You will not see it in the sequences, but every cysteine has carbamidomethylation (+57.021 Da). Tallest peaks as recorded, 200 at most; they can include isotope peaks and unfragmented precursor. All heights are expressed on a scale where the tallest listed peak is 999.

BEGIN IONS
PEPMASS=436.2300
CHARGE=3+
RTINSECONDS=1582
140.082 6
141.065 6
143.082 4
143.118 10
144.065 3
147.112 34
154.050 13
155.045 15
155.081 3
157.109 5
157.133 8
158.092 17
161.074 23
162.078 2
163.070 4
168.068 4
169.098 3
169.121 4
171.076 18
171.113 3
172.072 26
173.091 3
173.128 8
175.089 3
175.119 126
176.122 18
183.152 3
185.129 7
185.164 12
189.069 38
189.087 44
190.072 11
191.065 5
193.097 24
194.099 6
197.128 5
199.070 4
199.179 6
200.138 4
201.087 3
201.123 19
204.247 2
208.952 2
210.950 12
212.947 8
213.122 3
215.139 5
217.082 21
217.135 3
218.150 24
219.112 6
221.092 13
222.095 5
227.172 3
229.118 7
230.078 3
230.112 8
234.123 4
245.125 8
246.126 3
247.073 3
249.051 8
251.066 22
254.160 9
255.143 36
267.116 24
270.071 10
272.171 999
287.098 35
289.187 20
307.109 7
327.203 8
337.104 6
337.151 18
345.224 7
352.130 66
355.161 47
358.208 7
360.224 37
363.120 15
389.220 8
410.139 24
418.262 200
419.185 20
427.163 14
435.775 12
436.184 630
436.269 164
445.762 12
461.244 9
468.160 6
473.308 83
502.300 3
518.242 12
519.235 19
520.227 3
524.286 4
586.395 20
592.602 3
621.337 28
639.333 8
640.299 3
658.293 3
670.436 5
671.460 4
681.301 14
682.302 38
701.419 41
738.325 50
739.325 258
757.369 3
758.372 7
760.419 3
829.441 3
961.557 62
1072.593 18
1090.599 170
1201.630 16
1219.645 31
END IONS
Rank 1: SEEAIRPYVSR (very high)
PTMs: none | Molecular formula: C56H91N17O19 | Theoretical neutral mass: 1305.6677 Da | Precursor mass error: +0.3 ppm | Explained intensity: 15% | Bond coverage: 8 of 10 | Taxon: Homo sapiens | Precursor neutral mass: 1305.668 Da | Stretches of unproven order: Y8-S10
Ions assigned:
157.109 y1-18
158.092 y1-17
175.119 y1
176.122 y1+i
189.087 a2
199.070 b2-18
217.082 b2
245.125 y2-17
246.126 y2-17+i
389.220 y6(2+)
445.762 y7(2+)
524.286 y4
621.337 y5
961.557 y8
1072.593 y9-18
1090.599 y9
1201.630 y10-18
1219.645 y10

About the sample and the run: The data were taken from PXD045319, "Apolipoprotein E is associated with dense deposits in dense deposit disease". The sample was taken from Homo sapiens. Sample conditions: material: laser-microdissected glomeruli (FFPE kidney biopsy); clinical group: C3 glomerulonephritis. Proteolysis: trypsin.